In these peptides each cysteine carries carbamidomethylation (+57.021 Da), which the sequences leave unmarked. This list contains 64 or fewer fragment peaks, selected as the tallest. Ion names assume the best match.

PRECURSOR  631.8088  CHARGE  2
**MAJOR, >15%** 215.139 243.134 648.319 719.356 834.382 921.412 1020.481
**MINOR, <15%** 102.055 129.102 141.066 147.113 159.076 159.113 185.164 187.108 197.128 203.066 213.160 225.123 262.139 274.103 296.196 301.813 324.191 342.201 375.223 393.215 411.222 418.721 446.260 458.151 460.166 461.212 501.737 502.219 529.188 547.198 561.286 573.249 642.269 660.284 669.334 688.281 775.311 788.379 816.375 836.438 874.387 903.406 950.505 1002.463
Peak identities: 147.113 -> y1 +K; 262.139 -> y2 +D; 375.223 -> y3 +L; 446.260 -> y4 +A; 561.286 -> y5 +D; 648.319 -> y6 +S; 719.356 -> y7 +A; 834.382 -> y8 +N[Deamidated]; 921.412 -> y9 +S; 461.212 -> y9++; 1020.481 -> y10 +V; 243.134 -> b2 +EL; 342.201 -> b3 +V; 129.102 -> y1-H2O; 816.375 -> y8-H2O; 903.406 -> y9-H2O; 1002.463 -> y10-H2O; 501.737 -> y10-H2O++; 225.123 -> b2-H2O; 324.191 -> b3-H2O; 411.222 -> b4-H2O; 102.055 -> a1; 215.139 -> a2; 141.066 -> int. AS-H2O; 159.076 -> int. AS; 159.113 -> int. VS-CO; 185.164 -> int. LV-CO; 187.108 -> int. VS; 203.066 -> int. SN[Deamidated]; 213.160 -> int. LV; 274.103 -> int. SN[Deamidated]A
Peptide: ELVSN[Deamidated]ASDALDK, probability 0.99
Modifications: deamidation on N5
Elemental formula: C52H87N13O23
Bond coverage: 10 of 11
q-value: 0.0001
Source protein: Histidine kinase/HSP90-like ATPase domain-containing protein (SMACR_04445, A0A8S8ZWW4)
Location: 34-45
Residues whose order the peaks leave open: E1-L2

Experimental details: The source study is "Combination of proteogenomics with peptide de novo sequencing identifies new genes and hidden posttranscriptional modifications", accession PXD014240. Organism: Sordaria macrospora. The sample: strain: R19027 (wild type); genotype: wild type; genome: PRJNA391581; material: mycelium; time: 7 days; medium: BMM liquid medium; method: trypsin digestion, pH 8. The proteins had been digested by trypsin.